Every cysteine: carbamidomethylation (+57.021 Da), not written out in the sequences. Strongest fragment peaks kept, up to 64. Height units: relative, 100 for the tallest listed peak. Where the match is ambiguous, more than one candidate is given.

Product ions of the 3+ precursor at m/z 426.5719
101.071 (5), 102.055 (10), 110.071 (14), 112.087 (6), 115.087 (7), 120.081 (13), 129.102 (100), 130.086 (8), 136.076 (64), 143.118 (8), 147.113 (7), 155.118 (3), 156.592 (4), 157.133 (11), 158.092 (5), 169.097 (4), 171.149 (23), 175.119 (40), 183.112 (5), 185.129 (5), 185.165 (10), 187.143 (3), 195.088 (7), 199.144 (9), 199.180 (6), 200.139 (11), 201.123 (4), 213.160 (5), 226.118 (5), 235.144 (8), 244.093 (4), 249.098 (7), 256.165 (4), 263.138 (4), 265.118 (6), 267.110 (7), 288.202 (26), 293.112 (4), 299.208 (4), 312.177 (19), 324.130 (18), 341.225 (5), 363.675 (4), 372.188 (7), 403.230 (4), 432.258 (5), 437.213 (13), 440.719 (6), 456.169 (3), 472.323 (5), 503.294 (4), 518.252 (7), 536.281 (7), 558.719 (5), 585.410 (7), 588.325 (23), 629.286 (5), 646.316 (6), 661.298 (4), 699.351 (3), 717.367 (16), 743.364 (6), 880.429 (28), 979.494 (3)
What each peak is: {"175.119": "y1", "312.177": "y2", "156.592": "y2++", "588.325": "y4", "717.367": "y5", "880.429": "y6", "440.719": "y6++", "979.494": "y7", "200.139": "b2", "299.208": "b3", "158.092": "y1-NH3", "699.351": "y5-H2O", "183.112": "b2-NH3", "102.055": "imm. E", "110.071": "imm. H", "112.087": "imm. R-NH3", "136.076": "imm. Y"}
Proposed sequence: AKVVYEYLHR
Posterior probability: 98%
Chemical formula: C60H92N16O15
Calculated mass: 1276.6928 Da
Precursor mass error: +0.8 ppm
Share of listed intensity explained: 38%
Backbone bonds with an ion: 7 of 9
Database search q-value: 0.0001
Further peaks fit a co-eluting peptide: GHELVPQDDLR/3 at m/z 426.89, with b2 195.088, y2 288.202, b3 324.130, y3 403.230, b4 437.213, y4 518.252, b5 536.281, y5 646.316, y6 743.364

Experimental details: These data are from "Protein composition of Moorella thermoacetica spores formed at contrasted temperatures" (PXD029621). The sample analysed here came from Moorella thermoacetica ATCC 39073. Recorded for this sample: strain: ATCC 39073; material: spores; treatment: sporulation at 55 °C; medium: meat liver agar; extract: total spore protein extract. Proteins were subjected to digestion with trypsin. MS instrument: Exactive Plus | fragmentation: HCD.